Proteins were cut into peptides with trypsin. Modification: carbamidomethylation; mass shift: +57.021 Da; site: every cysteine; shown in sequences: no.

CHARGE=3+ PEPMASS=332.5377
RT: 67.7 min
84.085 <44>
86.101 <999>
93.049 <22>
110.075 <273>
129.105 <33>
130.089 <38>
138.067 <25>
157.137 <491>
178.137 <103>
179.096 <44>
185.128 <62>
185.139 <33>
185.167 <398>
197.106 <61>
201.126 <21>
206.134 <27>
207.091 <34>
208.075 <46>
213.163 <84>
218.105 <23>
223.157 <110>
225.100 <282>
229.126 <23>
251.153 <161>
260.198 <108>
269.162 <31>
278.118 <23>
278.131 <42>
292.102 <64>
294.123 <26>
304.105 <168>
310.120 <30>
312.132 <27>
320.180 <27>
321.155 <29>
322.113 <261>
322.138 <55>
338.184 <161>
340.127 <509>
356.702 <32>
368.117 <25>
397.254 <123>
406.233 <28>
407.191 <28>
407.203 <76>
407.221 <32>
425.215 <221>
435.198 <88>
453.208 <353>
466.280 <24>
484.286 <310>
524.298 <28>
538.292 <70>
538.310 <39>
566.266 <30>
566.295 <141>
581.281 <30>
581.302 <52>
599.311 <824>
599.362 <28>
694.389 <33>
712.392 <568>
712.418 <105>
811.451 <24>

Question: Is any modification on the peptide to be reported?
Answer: No, none.

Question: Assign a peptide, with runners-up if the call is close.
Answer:
  AIVLDSHLK 99%

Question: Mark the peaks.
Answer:
  185.128 b2
  260.198 y2
  322.113 internal-DSH-H2O
  338.184 internal-SHL
  340.127 internal-DSH
  356.702 y6^2
  397.254 y3
  406.233 y7^2
  453.208 internal-LDSH
  466.280 y4-H2O
  484.286 y4
  581.302 y5-H2O
  599.311 y5
  694.389 y6-H2O
  712.392 y6

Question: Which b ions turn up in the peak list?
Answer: b2.

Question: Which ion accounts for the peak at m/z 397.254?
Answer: m/z 397.254 is labelled y3, which refers to the last 3 residues (HLK), charge 1+.

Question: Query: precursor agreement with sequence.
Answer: +10.2 ppm, based on a calculated m/z of 332.5343.